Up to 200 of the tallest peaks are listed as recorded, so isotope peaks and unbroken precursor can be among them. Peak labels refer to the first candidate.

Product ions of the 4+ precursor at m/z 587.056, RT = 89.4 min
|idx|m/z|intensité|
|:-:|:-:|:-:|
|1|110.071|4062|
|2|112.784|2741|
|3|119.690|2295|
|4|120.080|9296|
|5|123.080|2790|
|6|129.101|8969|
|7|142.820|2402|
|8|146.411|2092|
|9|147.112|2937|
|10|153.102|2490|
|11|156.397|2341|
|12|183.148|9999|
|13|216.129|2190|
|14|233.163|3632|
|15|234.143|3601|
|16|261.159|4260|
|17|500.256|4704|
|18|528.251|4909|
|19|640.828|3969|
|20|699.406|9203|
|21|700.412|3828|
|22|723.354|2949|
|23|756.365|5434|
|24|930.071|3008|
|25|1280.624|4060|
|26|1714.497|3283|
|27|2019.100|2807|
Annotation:
m/z 147.112: y1 +K
m/z 234.143: y2 +S
m/z 1280.624: y11
m/z 640.828: y11++
m/z 528.251: b5
m/z 756.365: b7 +VE
m/z 129.101: y1-H2O
m/z 216.129: y2-H2O
m/z 500.256: a5
m/z 110.071: immonium H
m/z 120.080: immonium F
Proposed peptide: AGYHVVEVPITFVERELGDSK
Estimated probability: 90%
Chemical formula: C106H165N27O33
Calculated monoisotopic mass: 2344.2063 Da
Cleavages seen: 5 of 20
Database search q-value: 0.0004
Taxon: Streptomyces coelicolor
Measured neutral mass: 2344.195 Da

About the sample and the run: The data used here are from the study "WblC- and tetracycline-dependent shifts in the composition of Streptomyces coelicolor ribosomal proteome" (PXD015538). The sample comes from Streptomyces coelicolor A3(2). Sample details: strain: A3(2); material: 70S ribosome fraction; genotype: wblC deletion mutant; treatment: tetracycline; dose: 0.25 µg/ml; time: 2 h. The digest was prepared with trypsin. Data were collected with HCD fragmentation on Q Exactive.